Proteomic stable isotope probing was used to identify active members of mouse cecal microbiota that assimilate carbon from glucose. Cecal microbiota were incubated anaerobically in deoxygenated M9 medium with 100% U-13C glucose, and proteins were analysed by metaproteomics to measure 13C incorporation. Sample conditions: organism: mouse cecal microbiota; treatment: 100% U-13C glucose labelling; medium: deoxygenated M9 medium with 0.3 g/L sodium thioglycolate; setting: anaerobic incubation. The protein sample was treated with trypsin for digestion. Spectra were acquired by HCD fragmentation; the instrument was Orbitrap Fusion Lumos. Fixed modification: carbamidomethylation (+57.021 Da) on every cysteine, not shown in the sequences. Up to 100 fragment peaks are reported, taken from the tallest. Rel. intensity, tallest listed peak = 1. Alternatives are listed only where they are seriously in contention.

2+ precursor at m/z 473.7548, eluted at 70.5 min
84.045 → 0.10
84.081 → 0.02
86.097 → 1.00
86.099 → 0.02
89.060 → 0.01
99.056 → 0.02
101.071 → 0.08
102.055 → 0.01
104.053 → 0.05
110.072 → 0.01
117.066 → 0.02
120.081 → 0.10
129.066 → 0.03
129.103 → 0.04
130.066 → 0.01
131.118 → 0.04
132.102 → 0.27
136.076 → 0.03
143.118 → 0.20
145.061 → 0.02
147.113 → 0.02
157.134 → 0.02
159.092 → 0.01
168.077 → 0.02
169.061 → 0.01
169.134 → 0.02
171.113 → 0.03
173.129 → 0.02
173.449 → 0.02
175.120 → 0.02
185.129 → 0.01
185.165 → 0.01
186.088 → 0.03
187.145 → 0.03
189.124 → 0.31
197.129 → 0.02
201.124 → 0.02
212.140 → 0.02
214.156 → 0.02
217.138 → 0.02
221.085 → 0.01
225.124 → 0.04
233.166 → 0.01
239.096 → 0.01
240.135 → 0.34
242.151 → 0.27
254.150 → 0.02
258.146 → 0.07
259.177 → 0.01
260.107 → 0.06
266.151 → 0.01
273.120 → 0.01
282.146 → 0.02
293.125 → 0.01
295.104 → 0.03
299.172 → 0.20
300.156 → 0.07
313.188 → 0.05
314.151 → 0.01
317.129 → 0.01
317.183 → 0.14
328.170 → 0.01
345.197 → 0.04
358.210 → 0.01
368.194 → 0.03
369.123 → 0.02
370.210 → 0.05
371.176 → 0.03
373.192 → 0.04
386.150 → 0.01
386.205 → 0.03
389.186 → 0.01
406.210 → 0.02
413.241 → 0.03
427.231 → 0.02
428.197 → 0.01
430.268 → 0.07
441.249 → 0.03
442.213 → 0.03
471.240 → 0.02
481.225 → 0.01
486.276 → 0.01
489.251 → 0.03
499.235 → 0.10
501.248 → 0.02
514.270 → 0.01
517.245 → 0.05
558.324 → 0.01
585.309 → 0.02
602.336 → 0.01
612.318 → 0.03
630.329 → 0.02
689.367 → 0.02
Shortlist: {"GSLMGAIQGL": 0.99}
Monoisotopic mass: 945.4954 Da | Mass error: -0.3 ppm | Backbone bonds with an ion: 7 of 9 | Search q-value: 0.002 | Order taken from the database: G1-S2, G5-A6
Annotation: 132.102 = y1, 189.124 = y2, 317.183 = y3, 430.268 = y4, 558.324 = y6, 689.367 = y7, 145.061 = b2, 258.146 = b3, 389.186 = b4, 517.245 = b6, 630.329 = b7, 171.113 = y2-H2O, 299.172 = y3-H2O, 300.156 = y3-NH3, 413.241 = y4-NH3, 240.135 = b3-H2O, 371.176 = b4-H2O, 428.197 = b5-H2O, 499.235 = b6-H2O, 612.318 = b7-H2O, 117.066 = a2, 489.251 = a6, 602.336 = a7, 129.066 = GA internal, 157.134 = AI-CO internal, 173.129 = SL-CO internal, 185.129 = AI internal, 186.088 = QG internal, 201.124 = SL internal, 214.156 = IQ-CO internal, 242.151 = IQ internal, 260.107 = MGA internal, 313.188 = AIQ internal, 370.210 = GAIQ internal, 373.192 = LMGA internal, 84.045 = Q-NH3 immonium, 86.097 = L/I immonium, 101.071 = Q immonium, 104.053 = M immonium